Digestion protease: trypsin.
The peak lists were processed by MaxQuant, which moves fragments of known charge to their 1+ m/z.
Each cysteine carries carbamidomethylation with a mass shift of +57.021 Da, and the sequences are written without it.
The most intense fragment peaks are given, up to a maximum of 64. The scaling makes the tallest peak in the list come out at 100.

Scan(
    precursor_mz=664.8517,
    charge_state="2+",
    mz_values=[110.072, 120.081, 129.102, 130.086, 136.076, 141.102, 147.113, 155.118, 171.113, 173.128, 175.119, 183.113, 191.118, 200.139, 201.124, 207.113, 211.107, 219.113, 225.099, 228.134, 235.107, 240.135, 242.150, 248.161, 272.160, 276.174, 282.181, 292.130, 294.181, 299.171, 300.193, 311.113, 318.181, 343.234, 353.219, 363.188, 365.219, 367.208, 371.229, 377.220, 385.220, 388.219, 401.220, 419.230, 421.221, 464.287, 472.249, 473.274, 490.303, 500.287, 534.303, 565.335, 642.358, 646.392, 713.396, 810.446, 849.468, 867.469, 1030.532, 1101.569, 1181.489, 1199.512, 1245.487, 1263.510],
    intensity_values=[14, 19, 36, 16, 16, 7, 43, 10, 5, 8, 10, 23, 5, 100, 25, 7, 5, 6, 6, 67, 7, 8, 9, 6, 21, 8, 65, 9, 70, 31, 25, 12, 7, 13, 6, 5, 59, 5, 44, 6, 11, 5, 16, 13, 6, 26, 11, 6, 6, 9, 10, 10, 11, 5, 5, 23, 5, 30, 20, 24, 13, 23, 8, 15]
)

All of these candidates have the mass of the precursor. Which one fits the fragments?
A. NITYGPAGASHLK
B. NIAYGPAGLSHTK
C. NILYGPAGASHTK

B

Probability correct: 99%
Peak labels: 147.113 = y_1, 248.161 = y_2, 385.220 = y_3, 472.249 = y_4, 642.358 = y_6, 713.396 = y_7, 810.446 = y_8, 867.469 = y_9, 1030.532 = y_10, 1101.569 = y_11, 228.134 = b_2, 299.171 = b_3, 129.102 = y_1-H2O, 130.086 = y_1-NH3, 367.208 = y_3-H2O, 211.107 = b_2-NH3, 200.139 = a_2, 242.150 = internal AGL, 292.130 = internal AYG, 110.072 = Imm-H, 136.076 = Imm-Y